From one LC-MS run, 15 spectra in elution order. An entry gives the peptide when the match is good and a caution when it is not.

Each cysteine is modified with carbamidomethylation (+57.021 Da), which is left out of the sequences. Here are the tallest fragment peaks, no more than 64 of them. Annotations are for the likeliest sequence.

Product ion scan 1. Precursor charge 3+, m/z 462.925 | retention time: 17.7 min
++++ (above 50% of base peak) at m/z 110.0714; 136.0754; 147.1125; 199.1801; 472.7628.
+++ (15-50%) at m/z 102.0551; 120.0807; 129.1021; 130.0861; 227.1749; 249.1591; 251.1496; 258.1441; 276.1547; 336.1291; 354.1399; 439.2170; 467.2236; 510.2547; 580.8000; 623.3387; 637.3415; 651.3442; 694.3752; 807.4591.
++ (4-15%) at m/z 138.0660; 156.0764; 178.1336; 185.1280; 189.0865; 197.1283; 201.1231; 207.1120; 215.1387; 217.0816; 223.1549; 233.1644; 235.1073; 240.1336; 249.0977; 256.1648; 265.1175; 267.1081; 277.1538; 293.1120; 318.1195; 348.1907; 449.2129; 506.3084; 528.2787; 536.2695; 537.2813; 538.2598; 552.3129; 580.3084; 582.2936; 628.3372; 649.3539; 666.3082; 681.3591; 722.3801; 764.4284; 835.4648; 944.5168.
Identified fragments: Imm-E 102.06, Imm-H 110.07, y1-H2O 129.10, y1-NH3 130.09, Imm-Y 136.08, y1 147.11, internal LA 185.13, internal SE-CO 189.09, a2 199.18, internal LS 201.12, internal AY-CO 207.11, internal SE 217.08, internal HL-CO 223.15, b2 227.17, internal AY 235.11, internal EH-H2O 249.10, internal HL 251.15, internal ALA 256.16, y2-H2O 258.14, internal YE-CO 265.12, internal EH 267.11, y2 276.15, internal YE 293.11, internal SEH-H2O 336.13, internal LAY 348.19, internal SEH 354.14, y3 439.22, internal LSEH 467.22, y8(2+) 472.76, y4 510.25, y9-H2O(2+) 528.28, y9(2+) 537.28, a5 552.31, b5 580.31, y10(2+) 580.80, y5 623.34, y11-H2O(2+) 628.34, y11(2+) 637.34, y6 694.38, b7 764.43, y7 807.46, y8 944.52
ID: LLSEHLALAYEK
Posterior probability: 99%
Chemical formula: C64H103N15O19 | Observed mass: 1385.753 Da | Residues whose order the peaks leave open: none

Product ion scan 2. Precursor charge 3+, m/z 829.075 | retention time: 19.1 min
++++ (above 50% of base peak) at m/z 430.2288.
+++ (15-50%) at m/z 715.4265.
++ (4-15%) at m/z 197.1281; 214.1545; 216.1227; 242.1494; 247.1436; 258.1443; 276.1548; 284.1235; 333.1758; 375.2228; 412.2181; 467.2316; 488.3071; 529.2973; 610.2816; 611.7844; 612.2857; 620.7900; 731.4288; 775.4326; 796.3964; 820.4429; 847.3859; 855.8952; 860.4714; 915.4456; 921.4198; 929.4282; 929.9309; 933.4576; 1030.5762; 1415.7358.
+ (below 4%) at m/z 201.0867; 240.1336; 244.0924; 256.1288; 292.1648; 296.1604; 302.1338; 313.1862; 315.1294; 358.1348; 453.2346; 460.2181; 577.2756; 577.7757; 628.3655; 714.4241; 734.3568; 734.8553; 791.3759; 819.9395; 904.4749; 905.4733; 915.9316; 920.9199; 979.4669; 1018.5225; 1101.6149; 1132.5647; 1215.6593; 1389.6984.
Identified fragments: internal VP 197.13, internal NE 244.09, internal FV 247.14, y2-H2O 258.14, y2 276.15, internal PGE 284.12, b2 292.16, y3 333.18, internal NNE 358.13, y4-H2O 412.22, y4 430.23, b4-NH3 460.22, b8(2+) 467.23, y5 529.30, b10(2+) 577.28, b10(2+) 13C 577.78, b11-H2O(2+) 611.78, b11-H2O(2+) 13C 612.29, b11(2+) 620.79, y6 628.37, b13(2+) 734.36, b13(2+) 13C 734.86, y7 775.43, b14(2+) 791.38, b7 796.40, b15-NH3(2+) 847.39, b15(2+) 855.90, y8 904.47, y8 13C 905.47, b8-H2O 915.45, b16-NH3(2+) 920.92, b16-NH3(2+) 13C 921.42, b16(2+) 929.43, b16(2+) 13C 929.93, b8 933.46, y9 1018.52, y10 1132.56, y13 1389.70
ID: KYANFATHYGSINNEFVVPGEK
Posterior probability: 99%
Chemical formula: C114H165N29O34 | Observed mass: 2484.203 Da | Residues whose order the peaks leave open: K1-Y2, A3-T7, E21-K22

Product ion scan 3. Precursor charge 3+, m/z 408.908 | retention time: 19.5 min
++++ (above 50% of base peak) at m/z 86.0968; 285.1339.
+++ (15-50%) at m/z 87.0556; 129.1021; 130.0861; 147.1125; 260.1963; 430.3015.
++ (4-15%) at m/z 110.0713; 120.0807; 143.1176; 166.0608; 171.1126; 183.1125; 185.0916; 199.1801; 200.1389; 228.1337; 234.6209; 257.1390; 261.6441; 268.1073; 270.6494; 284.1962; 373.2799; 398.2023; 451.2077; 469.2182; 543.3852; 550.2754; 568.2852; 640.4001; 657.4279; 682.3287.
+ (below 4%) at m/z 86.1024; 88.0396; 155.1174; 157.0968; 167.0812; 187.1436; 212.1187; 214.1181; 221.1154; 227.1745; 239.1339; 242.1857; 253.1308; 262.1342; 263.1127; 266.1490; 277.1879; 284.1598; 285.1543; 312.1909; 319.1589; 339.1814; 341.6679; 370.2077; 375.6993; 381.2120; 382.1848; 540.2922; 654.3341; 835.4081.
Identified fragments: Imm-L/I 86.10, Imm-N 87.06, Imm-H 110.07, Imm-F 120.08, y1-H2O 129.10, y1-NH3 130.09, internal LG-CO 143.12, y1 147.11, internal PS-CO 157.10, internal PS-H2O 167.08, internal LG 171.11, internal PS 185.09, y3(2+) 187.14, internal II-CO 199.18, internal NL-CO 200.14, internal VN 214.12, internal II 227.17, internal NL 228.13, y2-H2O 242.19, a2 257.14, y2 260.20, internal PSV-H2O 266.15, internal PSV 284.16, internal LGI 284.20, b2 285.13, internal NLG 285.15, b6(2+) 341.67, y3 373.28, b3 382.18, internal PSVN 398.20, y4 430.30, b4-H2O 451.21, b4 469.22, a5 540.29, y5 543.39, b5-H2O 550.28, b5 568.29, y6-NH3 640.40, a6 654.33, y6 657.43, b6 682.33, b8-NH3 835.41
ID: FHPSVNLGIIK
Posterior probability: 99%
Chemical formula: C58H93N15O14 | Observed mass: 1223.702 Da | Residues whose order the peaks leave open: F1-H2

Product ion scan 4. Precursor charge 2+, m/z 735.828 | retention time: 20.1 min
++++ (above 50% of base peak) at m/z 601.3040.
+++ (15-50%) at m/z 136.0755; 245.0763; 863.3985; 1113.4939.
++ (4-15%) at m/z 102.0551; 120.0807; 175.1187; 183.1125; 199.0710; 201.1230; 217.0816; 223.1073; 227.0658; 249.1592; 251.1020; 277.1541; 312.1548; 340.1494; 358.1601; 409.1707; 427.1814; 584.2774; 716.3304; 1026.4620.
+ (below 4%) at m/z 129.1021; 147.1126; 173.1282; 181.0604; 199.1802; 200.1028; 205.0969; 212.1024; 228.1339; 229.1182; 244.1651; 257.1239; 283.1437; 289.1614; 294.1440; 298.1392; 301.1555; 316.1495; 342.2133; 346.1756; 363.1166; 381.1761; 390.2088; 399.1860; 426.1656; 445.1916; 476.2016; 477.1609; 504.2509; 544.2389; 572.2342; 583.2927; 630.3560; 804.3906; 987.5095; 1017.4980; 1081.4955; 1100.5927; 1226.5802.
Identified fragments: a1 102.06, Imm-F 120.08, Imm-Y 136.08, internal LS-CO 173.13, y1 175.12, internal LS-H2O 183.11, internal LS 201.12, internal PN 212.10, a2 217.08, internal SY-CO 223.11, b2-H2O 227.07, internal DL 229.12, b2 245.08, internal SY 251.10, y2 289.16, internal DLS-H2O 298.14, internal DLS 316.15, b3-H2O 340.15, b3 358.16, y3 390.21, internal YFD 426.17, b4-H2O 427.18, b4 445.19, y4 504.25, y5-H2O 583.29, y5-NH3 584.28, y5 601.30, y6 716.33, y7 863.40, y8 1026.46, y9 1113.49, y10 1226.58
ID: EDLSYFDPNTNR
Posterior probability: 99%
Chemical formula: C63H91N17O24 | Observed mass: 1469.641 Da | Residues whose order the peaks leave open: E1-D2

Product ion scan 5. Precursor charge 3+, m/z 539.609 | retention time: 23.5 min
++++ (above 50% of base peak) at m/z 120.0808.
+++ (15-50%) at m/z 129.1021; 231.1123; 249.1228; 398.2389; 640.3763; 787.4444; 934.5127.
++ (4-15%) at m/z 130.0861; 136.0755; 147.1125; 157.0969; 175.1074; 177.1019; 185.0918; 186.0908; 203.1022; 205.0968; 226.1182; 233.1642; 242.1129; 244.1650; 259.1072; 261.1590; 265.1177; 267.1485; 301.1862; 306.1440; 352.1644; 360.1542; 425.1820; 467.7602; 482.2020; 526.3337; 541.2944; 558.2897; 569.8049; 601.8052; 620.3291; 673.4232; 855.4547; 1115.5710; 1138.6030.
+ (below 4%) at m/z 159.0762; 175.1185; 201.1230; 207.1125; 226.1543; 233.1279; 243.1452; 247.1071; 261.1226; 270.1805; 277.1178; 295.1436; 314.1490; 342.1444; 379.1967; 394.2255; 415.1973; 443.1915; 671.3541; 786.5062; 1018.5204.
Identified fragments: Imm-F 120.08, y1-H2O 129.10, y1-NH3 130.09, y1 147.11, internal TG 159.08, internal TT-CO 175.11, internal GF-CO 177.10, internal TT-H2O 185.09, internal TT 203.10, internal GF 205.10, y2-H2O 226.15, internal NK 243.15, y2 244.17, a2 249.12, b2-H2O 259.11, internal FF-CO 267.15, b2 277.12, internal FF 295.14, y3 301.19, internal TGF 306.14, internal GFF 352.16, b3-H2O 360.15, y7(2+) 394.23, y4 398.24, y8(2+) 467.76, y5 526.33, y9(2+) 541.29, y10(2+) 569.80, y11(2+) 620.33, y6 640.38, y7 787.44, y8 934.51, y10 1138.60
ID: EFTTGFFFNKPGPK
Posterior probability: 99%
Chemical formula: C79H109N17O20 | Observed mass: 1615.805 Da | Residues whose order the peaks leave open: E1-F2

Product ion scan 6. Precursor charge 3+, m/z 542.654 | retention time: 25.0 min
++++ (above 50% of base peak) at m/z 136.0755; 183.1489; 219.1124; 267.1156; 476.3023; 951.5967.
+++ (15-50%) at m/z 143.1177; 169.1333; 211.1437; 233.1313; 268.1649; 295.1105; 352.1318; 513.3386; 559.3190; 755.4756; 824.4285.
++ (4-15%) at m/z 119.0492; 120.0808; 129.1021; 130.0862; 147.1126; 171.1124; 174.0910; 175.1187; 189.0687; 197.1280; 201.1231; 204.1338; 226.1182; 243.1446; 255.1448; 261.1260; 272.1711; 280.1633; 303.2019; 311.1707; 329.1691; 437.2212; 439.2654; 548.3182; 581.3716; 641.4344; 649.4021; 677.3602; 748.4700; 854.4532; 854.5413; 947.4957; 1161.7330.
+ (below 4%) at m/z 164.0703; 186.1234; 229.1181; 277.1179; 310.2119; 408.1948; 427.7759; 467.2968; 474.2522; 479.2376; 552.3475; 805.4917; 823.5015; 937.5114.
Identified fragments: y1-H2O 129.10, y1-NH3 130.09, Imm-Y 136.08, internal GI-CO 143.12, y1 147.11, internal PV-CO 169.13, internal GI 171.11, internal IP-CO 183.15, y2-H2O 186.12, internal MG 189.07, internal PV 197.13, y2 204.13, internal IP 211.14, internal NK 243.14, a2 267.12, internal GIP 268.16, b2 295.11, y3 303.20, internal IPV 310.21, internal PVN 311.17, b3 352.13, y8(2+) 427.78, internal PVNK 439.27, y9(2+) 476.30, y5 513.34, y11(2+) 581.37, y6 641.43, internal PIPVNK 649.40, y7 755.48, y8 854.54, y9 951.60, y11 1161.73
ID: YMGIPIPVNKPIVGK
Posterior probability: 99%
Chemical formula: C77H128N18O18S | Observed mass: 1624.940 Da | Residues whose order the peaks leave open: Y1-M2, P5-I6, P11-I12
Likely interfering peptide: M(+15.99)IFEYLPR/2 at m/z 542.78, with y1 175.12, b2 261.13, y2 272.17, b3 408.19, y4 548.32, y5 677.36, y6 824.43, y7 937.51

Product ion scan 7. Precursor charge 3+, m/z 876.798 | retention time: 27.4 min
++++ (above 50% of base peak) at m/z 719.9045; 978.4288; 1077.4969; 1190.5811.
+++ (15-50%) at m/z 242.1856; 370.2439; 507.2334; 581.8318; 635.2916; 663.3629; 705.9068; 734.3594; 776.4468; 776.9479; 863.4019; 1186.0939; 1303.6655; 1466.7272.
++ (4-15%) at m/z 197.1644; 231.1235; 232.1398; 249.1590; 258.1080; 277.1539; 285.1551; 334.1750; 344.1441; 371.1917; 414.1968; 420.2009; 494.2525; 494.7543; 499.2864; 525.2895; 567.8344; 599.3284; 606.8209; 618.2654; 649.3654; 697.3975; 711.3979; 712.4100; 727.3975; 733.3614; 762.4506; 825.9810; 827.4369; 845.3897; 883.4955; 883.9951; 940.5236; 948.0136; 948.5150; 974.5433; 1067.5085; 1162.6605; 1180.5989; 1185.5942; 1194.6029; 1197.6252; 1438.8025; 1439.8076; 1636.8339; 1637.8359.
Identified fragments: y2 232.14, b2 242.19, internal IY-CO 249.16, internal QE 258.11, internal IY 277.15, internal GIY 334.18, internal VDE 344.14, b3 370.24, internal QEL 371.19, y4 420.20, b4 499.29, y5 507.23, b9(2+) 525.29, b10(2+) 581.83, y6-NH3 618.27, y6 635.29, b11(2+) 663.36, b12-NH3(2+) 711.40, b12(2+) 719.90, b6 727.40, y7 734.36, b13(2+) 776.45, b13(2+) 13C 776.95, b14(2+) 825.98, y8-H2O 845.39, y8 863.40, b15(2+) 883.50, b15(2+) 13C 884.00, b16(2+) 948.01, b16(2+) 13C 948.52, b8-H2O 974.54, y9 978.43, y10 1077.50, b10 1162.66, y21-NH3(2+) 1185.59, y21-NH3(2+) 13C 1186.09, y11 1190.58, y12 1303.67, b12 1438.80, b12 13C 1439.81, y13 1466.73, y15 1636.83, y15 13C 1637.84
ID: LKQELDKHGIYLIVDEVQSGMGR
Posterior probability: 99%
Chemical formula: C115H190N32O36S | Observed mass: 2627.372 Da | Residues whose order the peaks leave open: L1-K2, L5-D6, K7-H8, G20-M21, G22-R23

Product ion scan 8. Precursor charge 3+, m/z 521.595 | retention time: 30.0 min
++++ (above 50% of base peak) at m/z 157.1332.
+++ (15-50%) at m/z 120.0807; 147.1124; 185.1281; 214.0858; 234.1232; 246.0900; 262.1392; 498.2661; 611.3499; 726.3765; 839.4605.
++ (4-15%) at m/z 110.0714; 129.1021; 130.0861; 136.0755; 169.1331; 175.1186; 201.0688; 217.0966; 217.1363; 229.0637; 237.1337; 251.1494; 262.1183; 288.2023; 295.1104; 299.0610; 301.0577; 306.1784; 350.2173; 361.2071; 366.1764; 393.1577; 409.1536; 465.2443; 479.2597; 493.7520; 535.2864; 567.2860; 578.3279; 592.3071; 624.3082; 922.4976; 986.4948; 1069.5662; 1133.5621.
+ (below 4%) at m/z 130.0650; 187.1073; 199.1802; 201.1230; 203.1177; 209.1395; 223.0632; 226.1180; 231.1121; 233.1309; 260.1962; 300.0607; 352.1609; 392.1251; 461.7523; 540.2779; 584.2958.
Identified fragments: Imm-H 110.07, Imm-F 120.08, y1-H2O 129.10, y1-NH3 130.09, y1 147.11, a2 157.13, b2 185.13, internal HV-CO 209.14, internal NF-CO 234.12, internal HV 237.13, internal MN 246.09, internal LH 251.15, internal NF 262.12, y2 262.14, internal FM(+15.99) 295.11, y5(2+) 306.18, internal LHV 350.22, internal HVD 352.16, y3 361.21, internal DLH 366.18, internal MNF 393.16, internal NFM(+15.99) 409.15, y8-CH4SO(2+) 461.75, internal DLHV 465.24, internal LDLH 479.26, y8(2+) 493.75, y4 498.27, y9-CH4SO(2+) 535.29, y9(2+) 567.29, y10-CH4SO(2+) 592.31, y5 611.35, y10(2+) 624.31, y6 726.38, y7 839.46, y8-CH4SO 922.50, y8 986.49, y9-CH4SO 1069.57, y9 1133.56
ID: ALMNFM(+15.99)LDLHVDK
Posterior probability: 99%
Chemical formula: C69H111N17O20S2 | Observed mass: 1561.763 Da | Residues whose order the peaks leave open: A1-L2

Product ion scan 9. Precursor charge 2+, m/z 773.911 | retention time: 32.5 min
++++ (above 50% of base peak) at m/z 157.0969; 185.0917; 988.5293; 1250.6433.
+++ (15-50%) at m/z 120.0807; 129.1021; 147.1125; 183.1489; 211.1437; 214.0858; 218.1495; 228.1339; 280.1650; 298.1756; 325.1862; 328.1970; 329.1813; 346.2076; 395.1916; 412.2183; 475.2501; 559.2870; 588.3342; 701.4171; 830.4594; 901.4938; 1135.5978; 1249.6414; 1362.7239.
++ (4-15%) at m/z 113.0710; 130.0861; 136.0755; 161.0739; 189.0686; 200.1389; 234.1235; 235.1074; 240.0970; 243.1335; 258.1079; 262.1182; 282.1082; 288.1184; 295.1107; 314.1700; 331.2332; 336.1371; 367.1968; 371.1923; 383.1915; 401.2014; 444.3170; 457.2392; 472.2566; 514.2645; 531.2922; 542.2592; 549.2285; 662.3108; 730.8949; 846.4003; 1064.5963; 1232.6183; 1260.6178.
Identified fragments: Imm-F 120.08, y1-H2O 129.10, y1-NH3 130.09, y1 147.11, a2 157.10, internal PI-CO 183.15, b2 185.09, y2-H2O 200.14, internal PI 211.14, y2 218.15, internal IN 228.13, internal NF-CO 234.12, internal FS 235.11, internal EQ-H2O 240.10, internal EL 243.13, internal EQ 258.11, internal NF 262.12, b3-H2O 280.17, internal SAE 288.12, b3 298.18, internal AEL 314.17, internal PIN 325.19, y3-H2O 328.20, y3-NH3 329.18, y3 346.21, internal LEQ 371.19, b4-NH3 395.19, internal SAEL 401.20, b4 412.22, y4-H2O 457.24, internal PINF 472.26, y4 475.25, a5 531.29, b5-NH3 542.26, b5 559.29, y5 588.33, y6 701.42, y7 830.46, b8 846.40, y8 901.49, y9 988.53, y10 1135.60, y11-NH3 1232.62, y11 1249.64, y11 13C 1250.64, y12 1362.72
ID: SPINFSAELLEQAK
Posterior probability: 99%
Chemical formula: C69H111N17O23 | Observed mass: 1545.807 Da | Residues whose order the peaks leave open: S1-P2
Likely interfering peptide: GMFM(+15.99)YNTEILIAK/2 at m/z 773.89, with b2 189.07, y3 331.23, b3 336.14, y4 444.32, y9 1064.60

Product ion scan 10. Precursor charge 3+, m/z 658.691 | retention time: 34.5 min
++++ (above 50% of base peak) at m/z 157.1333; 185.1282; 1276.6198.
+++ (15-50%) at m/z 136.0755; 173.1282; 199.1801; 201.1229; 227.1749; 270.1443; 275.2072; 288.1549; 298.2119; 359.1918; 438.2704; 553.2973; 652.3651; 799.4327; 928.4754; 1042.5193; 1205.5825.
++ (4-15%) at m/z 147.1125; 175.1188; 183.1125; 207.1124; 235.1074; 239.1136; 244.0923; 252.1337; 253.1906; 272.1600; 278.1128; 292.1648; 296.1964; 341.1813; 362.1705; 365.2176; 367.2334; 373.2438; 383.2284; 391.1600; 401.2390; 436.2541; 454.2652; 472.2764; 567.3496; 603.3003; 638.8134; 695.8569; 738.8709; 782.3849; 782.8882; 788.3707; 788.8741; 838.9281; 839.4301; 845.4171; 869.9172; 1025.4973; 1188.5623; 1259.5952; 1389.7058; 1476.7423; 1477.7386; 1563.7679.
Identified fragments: Imm-Y 136.08, y1 147.11, a2 157.13, internal LS-CO 173.13, internal LS-H2O 183.11, b2 185.13, internal IL-CO 199.18, internal LS 201.12, internal AY-CO 207.11, internal IL 227.17, internal AY 235.11, internal NE 244.09, internal LSS-H2O 270.14, internal SIA 272.16, y2 275.21, internal YN 278.11, internal LSS 288.15, internal YK 292.16, b3 298.21, internal SSIA 359.19, internal FVD 362.17, internal NEF 391.16, internal ILSS 401.24, y3 438.27, y4 553.30, b6-H2O 567.35, y9(2+) 603.30, y10(2+) 638.81, y5 652.37, y12(2+) 738.87, y13(2+) 782.38, y13(2+) 13C 782.89, y6 799.43, y14(2+) 838.93, y14(2+) 13C 839.43, y7 928.48, y8-NH3 1025.50, y8 1042.52, y9-NH3 1188.56, y9 1205.58, y10-NH3 1259.60, y10 1276.62, y11 1389.71, y12 1476.74, y12 13C 1477.74, y13 1563.77
ID: IAILSSIAYNEFVDYKK
Posterior probability: 99%
Chemical formula: C93H144N20O27 | Observed mass: 1973.051 Da | Residues whose order the peaks leave open: I1-A2

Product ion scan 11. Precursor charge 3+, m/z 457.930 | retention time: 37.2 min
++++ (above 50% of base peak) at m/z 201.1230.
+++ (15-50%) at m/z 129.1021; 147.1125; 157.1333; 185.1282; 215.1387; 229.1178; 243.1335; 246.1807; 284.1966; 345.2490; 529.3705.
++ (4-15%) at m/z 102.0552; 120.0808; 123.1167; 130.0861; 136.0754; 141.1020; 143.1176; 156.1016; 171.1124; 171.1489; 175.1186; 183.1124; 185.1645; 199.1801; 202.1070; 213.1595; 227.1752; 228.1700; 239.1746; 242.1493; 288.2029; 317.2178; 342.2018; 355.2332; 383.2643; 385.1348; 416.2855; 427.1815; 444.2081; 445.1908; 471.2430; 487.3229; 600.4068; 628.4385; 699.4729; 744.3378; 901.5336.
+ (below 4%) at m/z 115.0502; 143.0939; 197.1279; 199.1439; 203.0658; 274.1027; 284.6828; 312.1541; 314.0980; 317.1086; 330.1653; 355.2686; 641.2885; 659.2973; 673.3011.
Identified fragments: Imm-E 102.06, y1-H2O 129.10, y1-NH3 130.09, internal AV-CO 143.12, y1 147.11, internal AI-CO 157.13, internal AV 171.11, internal VV-CO 171.15, internal AI 185.13, internal IV-CO 185.16, internal VV 199.14, internal IL-CO 199.18, a2 201.12, internal SD 203.07, internal IV 213.16, internal LE-CO 215.14, internal IL 227.18, y2-H2O 228.17, b2 229.12, internal AVA 242.15, internal LE 243.13, y2 246.18, internal SDA 274.10, internal VAI 284.20, internal LES-H2O 312.15, internal LES 330.17, b3 342.20, y3 345.25, internal AVAI 355.23, internal VAIV 383.26, internal LESD 445.19, b4 471.24, y5 529.37, y6 628.44, b6 673.30, y7 699.47, b7 744.34, y9 901.53
ID: DILESDAVAIVVK
Posterior probability: 99%
Chemical formula: C61H106N14O21 | Observed mass: 1370.768 Da | Residues whose order the peaks leave open: D1-I2, S5-D6, A9-I10

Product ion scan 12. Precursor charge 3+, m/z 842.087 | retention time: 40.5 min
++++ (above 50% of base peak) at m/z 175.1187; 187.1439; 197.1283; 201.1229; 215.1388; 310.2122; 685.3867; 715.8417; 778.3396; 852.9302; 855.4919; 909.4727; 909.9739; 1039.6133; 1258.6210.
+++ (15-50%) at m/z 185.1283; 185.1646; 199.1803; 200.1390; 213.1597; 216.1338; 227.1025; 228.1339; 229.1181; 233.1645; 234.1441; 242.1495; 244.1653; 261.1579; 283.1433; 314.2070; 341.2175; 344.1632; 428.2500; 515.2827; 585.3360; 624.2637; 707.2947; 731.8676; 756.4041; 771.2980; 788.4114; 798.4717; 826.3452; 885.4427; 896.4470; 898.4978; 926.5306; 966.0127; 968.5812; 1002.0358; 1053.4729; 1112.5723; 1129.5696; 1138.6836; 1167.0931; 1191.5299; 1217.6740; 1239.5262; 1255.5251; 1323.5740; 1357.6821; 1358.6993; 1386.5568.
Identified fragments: b2 216.13, y2 234.14, internal GLA 242.15, internal GLIG 341.22, b9(2+) 428.25, b5 515.28, y5 624.26, b7 685.39, b8 798.47, y7 826.35, b9 855.49, b10 968.58, b11 1039.61, y9 1053.47, b12 1138.68, y11 1239.53, y12 1386.56
ID: SKADIGLIGLAVM(+15.99)GENLAMNM(+15.99)ESK
Posterior probability: 70%
Other possibilities: SKADIGLIGLAVMGENLAM(+15.99)NM(+15.99)ESK 20%; SKADIGLIGLAVM(+15.99)GENLAM(+15.99)NMESK 5%
The fragments leave the site open.
Observed mass: 2523.239 Da

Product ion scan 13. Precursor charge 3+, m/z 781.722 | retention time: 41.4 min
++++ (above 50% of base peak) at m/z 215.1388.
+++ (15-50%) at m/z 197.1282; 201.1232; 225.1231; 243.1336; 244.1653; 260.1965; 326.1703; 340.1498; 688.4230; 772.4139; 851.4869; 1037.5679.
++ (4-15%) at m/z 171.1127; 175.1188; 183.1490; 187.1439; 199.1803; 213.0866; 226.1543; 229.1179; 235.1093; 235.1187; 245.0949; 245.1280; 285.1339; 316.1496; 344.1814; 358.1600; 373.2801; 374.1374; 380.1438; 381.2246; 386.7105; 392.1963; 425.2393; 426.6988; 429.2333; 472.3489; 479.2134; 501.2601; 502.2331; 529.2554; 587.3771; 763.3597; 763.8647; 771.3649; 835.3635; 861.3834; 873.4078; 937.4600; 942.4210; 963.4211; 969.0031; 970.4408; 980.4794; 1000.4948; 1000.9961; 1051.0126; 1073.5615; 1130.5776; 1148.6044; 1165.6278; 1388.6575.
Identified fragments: a2 215.14, b2-H2O 225.12, y2-H2O 226.15, b2 243.13, y2 244.17, b3-H2O 340.15, b3 358.16, y3 381.22, y6(2+) 386.71, internal FPF 392.20, internal PFFH 529.26, y13(2+) 763.36, y13(2+) 13C 763.86, y6 772.41, y18(2+) 1051.01, y9 1073.56, y10 1130.58, y12 1388.66
ID: ELDLFSIHEEGPGFPFFHPK
Posterior probability: 90%
Chemical formula: C113H155N25O30 | Observed mass: 2342.144 Da | Residues whose order the peaks leave open: E1-L2, L4-I7, P12-F14, P15-F17, P19-K20

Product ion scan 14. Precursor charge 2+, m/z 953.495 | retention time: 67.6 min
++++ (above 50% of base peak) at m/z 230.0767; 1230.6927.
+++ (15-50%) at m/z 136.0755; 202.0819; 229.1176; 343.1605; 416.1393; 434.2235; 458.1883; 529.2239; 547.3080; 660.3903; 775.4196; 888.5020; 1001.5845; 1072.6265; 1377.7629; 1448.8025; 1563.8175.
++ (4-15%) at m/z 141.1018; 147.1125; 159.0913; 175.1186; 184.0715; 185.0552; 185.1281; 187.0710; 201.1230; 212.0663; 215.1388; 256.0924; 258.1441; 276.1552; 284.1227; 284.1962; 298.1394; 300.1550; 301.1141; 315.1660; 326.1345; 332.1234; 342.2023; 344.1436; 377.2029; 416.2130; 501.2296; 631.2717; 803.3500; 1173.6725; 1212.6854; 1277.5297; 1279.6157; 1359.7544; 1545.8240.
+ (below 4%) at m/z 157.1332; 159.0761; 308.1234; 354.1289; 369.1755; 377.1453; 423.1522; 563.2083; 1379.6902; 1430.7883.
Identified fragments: y1 147.11, internal AL-CO 157.13, internal GT 159.08, internal AL 185.13, internal DA 187.07, internal DI-CO 201.12, a2 202.08, b2-H2O 212.07, internal DI 229.12, b2 230.08, y2-H2O 258.14, y2 276.16, internal LLG 284.20, internal IDA 300.16, a3 315.17, b3-NH3 326.13, internal LLD 342.20, b3 343.16, internal DID 344.14, y3 377.20, y4-H2O 416.21, y4 434.22, b4 458.19, a5 501.23, b5 529.22, y5 547.31, y6 660.39, y7 775.42, y8 888.50, y9 1001.58, y10 1072.63, y11 1173.67, y12-H2O 1212.69, y12 1230.69, y13-H2O 1359.75, y13 1377.76, y14-H2O 1430.79, y14 1448.80, y15-H2O 1545.82, y15 1563.82
ID: NDIDAFGTALLDLLGTEK
Posterior probability: 99%
Chemical formula: C84H136N20O30 | Observed mass: 1904.975 Da | Residues whose order the peaks leave open: N1-D2

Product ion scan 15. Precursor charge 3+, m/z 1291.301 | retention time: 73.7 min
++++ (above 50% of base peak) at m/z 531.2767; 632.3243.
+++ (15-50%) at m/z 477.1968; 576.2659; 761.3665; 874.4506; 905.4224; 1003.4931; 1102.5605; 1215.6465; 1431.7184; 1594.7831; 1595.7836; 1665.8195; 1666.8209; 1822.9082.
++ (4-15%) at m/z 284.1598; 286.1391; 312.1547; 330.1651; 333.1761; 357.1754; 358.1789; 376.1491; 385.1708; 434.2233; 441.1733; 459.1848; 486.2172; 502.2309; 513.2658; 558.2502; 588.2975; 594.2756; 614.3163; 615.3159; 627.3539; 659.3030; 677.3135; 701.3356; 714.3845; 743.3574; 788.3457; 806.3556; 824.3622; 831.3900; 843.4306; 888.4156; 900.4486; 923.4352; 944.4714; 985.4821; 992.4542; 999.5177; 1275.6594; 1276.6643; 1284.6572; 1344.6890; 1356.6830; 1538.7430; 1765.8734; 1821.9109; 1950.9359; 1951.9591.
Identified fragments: internal VEG 286.14, internal VTE-H2O 312.15, internal VTE 330.17, y3 333.18, internal EGVA 357.18, internal PLM(+15.99) 358.18, b3-H2O 376.15, internal PTGE 385.17, y4 434.22, b4-H2O 477.20, y5-H2O 513.27, y5 531.28, b5-H2O 576.27, b5 594.28, y6-H2O 614.32, y6 632.32, b6-H2O 677.31, y7-H2O 743.36, y7 761.37, b7-H2O 806.36, b7 824.36, y8 874.45, b8-H2O 905.42, b8 923.44, y9-H2O 985.48, b9-H2O 992.45, y9 1003.49, y10 1102.56, y11 1215.65, y12 1344.69, y13 1431.72, y14 1594.78, y14 13C 1595.78, y15 1665.82, y15 13C 1666.82, y17 1821.91, y17 13C 1822.91, y18 1950.94
ID: EYTTVTEVSGPLM(+15.99)IVEGVEGVAYSEIVEIETPTGEK
Posterior probability: 99%
Chemical formula: C170H271N37O63S | Observed mass: 3870.881 Da | Residues whose order the peaks leave open: E1-V5, T6-E7, S9-V18, G20-V21, G34-K36

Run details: Proteins were digested with trypsin. Spectra were recorded on Q Exactive using HCD fragmentation.